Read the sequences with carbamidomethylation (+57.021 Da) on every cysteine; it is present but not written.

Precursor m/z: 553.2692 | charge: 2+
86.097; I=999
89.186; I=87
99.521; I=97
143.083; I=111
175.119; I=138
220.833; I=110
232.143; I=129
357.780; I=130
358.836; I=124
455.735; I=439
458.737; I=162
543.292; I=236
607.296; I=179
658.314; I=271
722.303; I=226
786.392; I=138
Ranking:
1. AAIQDVM[+15.9949]EGR: 99%
Molecular formula: C44H76N14O17S; Monoisotopic mass: 1104.5234 Da; Precursor error: +0.4 ppm; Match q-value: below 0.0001; Protein: Capsular polysaccharide biosynthesis protein Cps4A (cps4A, A0A0H2UNF1); Residues: 472-481; Precursor neutral mass: 1104.524 Da; Order not shown by the fragments: I3-Q4, V6-E8
Marked peaks:
86.097; I=999 Imm-L/I
89.186; I=87 none
99.521; I=97 none
143.083; I=111 b2
175.119; I=138 y1
220.833; I=110 none
232.143; I=129 y2
357.780; I=130 none
358.836; I=124 none
455.735; I=439 none
458.737; I=162 none
543.292; I=236 y5-64
607.296; I=179 y5
658.314; I=271 none
722.303; I=226 y6
786.392; I=138 none

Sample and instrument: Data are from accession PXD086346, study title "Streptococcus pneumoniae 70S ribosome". Species of origin: Streptococcus pneumoniae TIGR4. Digestion was done with trypsin. Instrument used: Q Exactive HF.